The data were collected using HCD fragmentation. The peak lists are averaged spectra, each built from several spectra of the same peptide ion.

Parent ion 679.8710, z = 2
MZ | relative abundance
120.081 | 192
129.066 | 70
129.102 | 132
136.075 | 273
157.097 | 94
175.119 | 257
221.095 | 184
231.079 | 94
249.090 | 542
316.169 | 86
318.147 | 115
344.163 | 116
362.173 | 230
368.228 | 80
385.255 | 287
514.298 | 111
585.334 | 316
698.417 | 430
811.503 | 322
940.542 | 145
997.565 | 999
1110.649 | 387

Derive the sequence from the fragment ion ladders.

From precursor m/z 679.8710 and charge 2+, the neutral mass comes to 1357.727 Da.

y ladder from the C-terminus, baseline water + proton = 19.018:
y1 175.119: +156.101 = R
y3 385.255: +210.136 = a mass that would fit L/I + P
y4 514.298: +129.043 = E
y5 585.334: +71.036 = A
y6 698.417: +113.083 = L/I
y7 811.503: +113.086 = L/I
y8 940.542: +129.039 = E
y9 997.565: +57.023 = G
y10 1110.649: +113.084 = L/I
Final y -> MH+: 248.09 = a mass that would fit M(+15.99) + T

b ladder, read from the N-terminal end, beginning with a proton (1.007):
b2 249.090: +248.083 = a mass that would fit M(+15.99) + T
b3 362.173: +113.083 = L/I

Result: [gap 248.083]LGELLAE[gap 210.136]R, incomplete where a mass is shown. L stands for leucine or isoleucine, which have the same mass.

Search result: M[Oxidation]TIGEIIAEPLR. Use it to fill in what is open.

Gap 248.083 -> M[Oxidation]T (248.083)
Gap 210.136 -> PL (210.137)
Whole peptide: calculated 1357.728 Da, measured 1357.727.

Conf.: confident, 99%
Peak annotations: 175.12 = y1, 385.26 = y3, 514.30 = y4, 585.33 = y5, 698.42 = y6, 811.50 = y7, 940.54 = y8, 997.57 = y9, 1110.65 = y10, 249.09 = b2, 362.17 = b3, 368.23 = y3-NH3, 231.08 = b2-H2O, 344.16 = b3-H2O, 221.10 = a2